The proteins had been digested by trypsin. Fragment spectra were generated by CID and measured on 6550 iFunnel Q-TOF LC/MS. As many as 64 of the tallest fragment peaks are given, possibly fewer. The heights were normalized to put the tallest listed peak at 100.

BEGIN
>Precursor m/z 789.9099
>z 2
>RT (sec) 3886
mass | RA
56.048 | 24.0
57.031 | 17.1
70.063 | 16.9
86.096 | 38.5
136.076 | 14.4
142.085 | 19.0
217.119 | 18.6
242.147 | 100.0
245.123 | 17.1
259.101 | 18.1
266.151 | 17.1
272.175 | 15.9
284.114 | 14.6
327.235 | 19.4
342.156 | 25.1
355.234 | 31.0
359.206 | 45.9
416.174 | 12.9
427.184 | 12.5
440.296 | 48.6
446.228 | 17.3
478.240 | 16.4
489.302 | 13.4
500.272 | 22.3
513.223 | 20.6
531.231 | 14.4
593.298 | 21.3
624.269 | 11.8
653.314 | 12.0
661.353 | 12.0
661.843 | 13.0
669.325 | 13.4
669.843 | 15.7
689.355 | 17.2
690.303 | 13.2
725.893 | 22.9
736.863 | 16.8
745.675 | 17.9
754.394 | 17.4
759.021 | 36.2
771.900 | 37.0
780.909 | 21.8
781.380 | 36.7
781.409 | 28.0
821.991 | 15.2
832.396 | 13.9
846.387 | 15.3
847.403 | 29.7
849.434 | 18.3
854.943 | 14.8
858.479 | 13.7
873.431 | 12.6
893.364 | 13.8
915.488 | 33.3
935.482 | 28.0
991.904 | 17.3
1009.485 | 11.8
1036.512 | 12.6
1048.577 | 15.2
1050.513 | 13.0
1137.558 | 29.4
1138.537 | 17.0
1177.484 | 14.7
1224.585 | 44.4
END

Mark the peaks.
272.175 (y2 +PR), 359.206 (y3 +S), 446.228 (y4 +S), 593.298 (y5 +F), 935.482 (y8 +QTL), 1050.513 (y9 +D), 1137.558 (y10 +S), 1224.585 (y11 +S), 725.893 (y13^2 +LL), 754.394 (y14^2 +G), 242.147 (b3 +AGL), 355.234 (b4 +L), 873.431 (b9), 689.355 (y6-17), 780.909 (precursor-18^2), 781.409 (precursor-17^2), 70.063 (imm(P)), 86.096 (imm(L/I))

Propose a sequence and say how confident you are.
AGLLSSDQTLFSSPR (99%)

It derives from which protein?
Peroxidase (L484_013081, W9RCB0, Morus notabilis), residues 285 to 299.

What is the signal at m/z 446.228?
It is y4 at m/z 446.228: the last 4 residues (SSPR), charge 1+.

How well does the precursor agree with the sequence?
Theoretical m/z 789.9097; mass error +0.2 ppm.

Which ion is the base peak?
m/z 242.147 is identified as b3, representing the first 3 residues (AGL), charge 1+.